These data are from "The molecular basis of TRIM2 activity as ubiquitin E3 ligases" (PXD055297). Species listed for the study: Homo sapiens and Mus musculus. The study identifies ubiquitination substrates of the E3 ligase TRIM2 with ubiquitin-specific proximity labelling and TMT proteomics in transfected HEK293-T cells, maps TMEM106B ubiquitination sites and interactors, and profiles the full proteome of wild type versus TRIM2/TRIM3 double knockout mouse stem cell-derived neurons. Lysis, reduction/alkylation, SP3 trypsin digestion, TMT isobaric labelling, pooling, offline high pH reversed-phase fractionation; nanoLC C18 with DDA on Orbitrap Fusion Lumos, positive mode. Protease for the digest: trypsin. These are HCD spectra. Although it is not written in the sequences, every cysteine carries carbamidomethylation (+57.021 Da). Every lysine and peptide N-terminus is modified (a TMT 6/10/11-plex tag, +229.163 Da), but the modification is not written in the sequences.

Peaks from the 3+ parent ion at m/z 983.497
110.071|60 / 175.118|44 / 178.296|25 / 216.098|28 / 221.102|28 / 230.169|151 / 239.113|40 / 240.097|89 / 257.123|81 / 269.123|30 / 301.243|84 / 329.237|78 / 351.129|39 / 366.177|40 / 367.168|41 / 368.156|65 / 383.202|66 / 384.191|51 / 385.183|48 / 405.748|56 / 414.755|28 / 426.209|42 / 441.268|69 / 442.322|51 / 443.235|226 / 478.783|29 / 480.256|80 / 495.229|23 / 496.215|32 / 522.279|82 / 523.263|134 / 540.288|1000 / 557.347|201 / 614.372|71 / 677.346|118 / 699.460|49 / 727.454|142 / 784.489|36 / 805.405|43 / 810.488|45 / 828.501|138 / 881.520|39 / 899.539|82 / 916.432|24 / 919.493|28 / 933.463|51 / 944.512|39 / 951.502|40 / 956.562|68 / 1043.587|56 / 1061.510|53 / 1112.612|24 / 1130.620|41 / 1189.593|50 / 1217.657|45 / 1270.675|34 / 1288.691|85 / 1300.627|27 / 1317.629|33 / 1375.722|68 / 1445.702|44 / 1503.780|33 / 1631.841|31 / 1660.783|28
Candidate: VLDGLTAGSSSASQQQQQQQHPPGNR (confidence 0.99)
Matched intensity: 77%
Bonds covered: 21 of 25
Protein: Syntaxin-binding protein 5 (Stxbp5, Q8K400)
Taxon: Mus musculus
Observed mass: 2947.469 Da
Order not fixed by the main ion series: P23-N25
Explained peaks:
110.071 Imm-H
175.118 y1
216.098 SQ internal
230.169 whole tag
257.123 QQ internal
269.123 PGN internal
301.243 a1
329.237 b1
366.177 PPGN internal
385.183 QQQ internal
426.209 y4-NH3
442.322 b2
443.235 y4
523.263 y5-NH3
540.288 y5
557.347 b3
614.372 b4
677.346 y6
699.460 a5
727.454 b5
805.405 y7
810.488 b6-H2O
828.501 b6
881.520 b7-H2O
899.539 b7
916.432 y8-NH3
933.463 y8
956.562 b8
1043.587 b9
1112.612 b10-H2O
1130.620 b10
1217.657 b11
1270.675 b12-H2O
1288.691 b12
1317.629 y11
1375.722 b13
1445.702 y12
1503.780 b14
1631.841 b15
1660.783 y14